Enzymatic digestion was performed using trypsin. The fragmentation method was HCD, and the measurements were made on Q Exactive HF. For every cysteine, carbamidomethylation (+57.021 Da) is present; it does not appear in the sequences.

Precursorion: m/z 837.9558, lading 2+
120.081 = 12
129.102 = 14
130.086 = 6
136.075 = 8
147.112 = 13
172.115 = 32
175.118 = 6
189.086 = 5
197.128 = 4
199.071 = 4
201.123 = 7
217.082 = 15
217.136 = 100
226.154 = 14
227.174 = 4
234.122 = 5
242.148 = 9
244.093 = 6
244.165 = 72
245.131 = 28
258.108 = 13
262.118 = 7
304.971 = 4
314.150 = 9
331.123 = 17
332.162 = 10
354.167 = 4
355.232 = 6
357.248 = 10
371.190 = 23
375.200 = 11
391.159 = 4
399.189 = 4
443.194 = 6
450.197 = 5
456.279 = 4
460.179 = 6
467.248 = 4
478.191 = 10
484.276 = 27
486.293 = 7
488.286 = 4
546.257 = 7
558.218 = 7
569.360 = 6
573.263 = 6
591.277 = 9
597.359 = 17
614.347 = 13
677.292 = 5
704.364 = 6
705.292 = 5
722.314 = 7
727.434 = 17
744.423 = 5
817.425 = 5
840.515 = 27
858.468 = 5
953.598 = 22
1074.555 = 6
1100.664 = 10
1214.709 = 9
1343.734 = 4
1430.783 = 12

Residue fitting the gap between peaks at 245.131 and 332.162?
Between the peaks lies a gap of 87.031, matching serine (S), for which the residue mass is 87.032.

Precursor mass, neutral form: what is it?
1673.897 Da, where the mass equals 2 times (m/z − 1.00728).

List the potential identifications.
MLSENFILLQEIPK
Conf.: high

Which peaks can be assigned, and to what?
  120.081 imm(F)
  129.102 y1-H2O+
  130.086 y1-NH3+
  147.112 y1+
  189.086 internal SE-CO
  199.071 internal SE-H2O
  201.123 internal LS
  217.082 internal SE
  217.136 a2+
  226.154 y2-H2O+
  227.174 internal IL
  234.122 internal NF-CO
  242.148 internal LQ
  244.093 internal EN
  244.165 y2+
  245.131 b2+
  258.108 internal QE
  262.118 internal NF
  314.150 b3-H2O+
  331.123 internal SEN
  332.162 b3+
  355.232 internal LLQ
  357.248 y3+
  371.190 internal LQE
  375.200 internal NFI
  391.159 internal ENF
  443.194 b4-H2O+
  478.191 internal SENF
  484.276 internal LLQE
  486.293 y4+
  488.286 internal NFIL
  558.218 b5-NH3+
  614.347 y5+
  705.292 b6-NH3+
  722.314 b6+
  727.434 y6+
  840.515 y7+
  953.598 y8+
  1100.664 y9+
  1214.709 y10+
  1430.783 y12+

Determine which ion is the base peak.
m/z 217.136 = a2+; the first 2 residues (ML), charge 1+, minus CO.

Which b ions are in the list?
b2, b3 and b6.